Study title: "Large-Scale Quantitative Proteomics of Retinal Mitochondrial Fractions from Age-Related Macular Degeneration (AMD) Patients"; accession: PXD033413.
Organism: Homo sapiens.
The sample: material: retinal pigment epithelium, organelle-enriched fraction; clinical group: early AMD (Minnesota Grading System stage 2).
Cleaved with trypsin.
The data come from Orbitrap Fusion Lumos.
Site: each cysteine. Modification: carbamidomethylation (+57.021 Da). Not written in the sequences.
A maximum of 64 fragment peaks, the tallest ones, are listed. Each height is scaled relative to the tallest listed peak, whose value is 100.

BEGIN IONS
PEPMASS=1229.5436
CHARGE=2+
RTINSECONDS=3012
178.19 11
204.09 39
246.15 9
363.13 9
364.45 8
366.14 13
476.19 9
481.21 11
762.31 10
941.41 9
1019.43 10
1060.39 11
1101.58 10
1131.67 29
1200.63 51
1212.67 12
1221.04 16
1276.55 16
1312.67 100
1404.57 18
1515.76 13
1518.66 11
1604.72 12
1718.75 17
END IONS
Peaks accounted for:
246.15: y2
762.31: y6
941.41: b8
1019.43: y8
1221.04: precursor-17^2
1276.55: y10
1404.57: y11
1604.72: y13
1718.75: y14
Proposed peptide: [-17.0265]-QLEEEKNSLQEQQEEEEEAR
Reliability: probable
Other possibilities: n/a
Chemical formula: C99H156N28O45; Monoisotopic mass: 2457.0779 Da; Share of listed intensity explained: 26%; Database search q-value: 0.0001; Order taken from the database: Q1-K6, E11-Q12, Q13-E14, A19-R20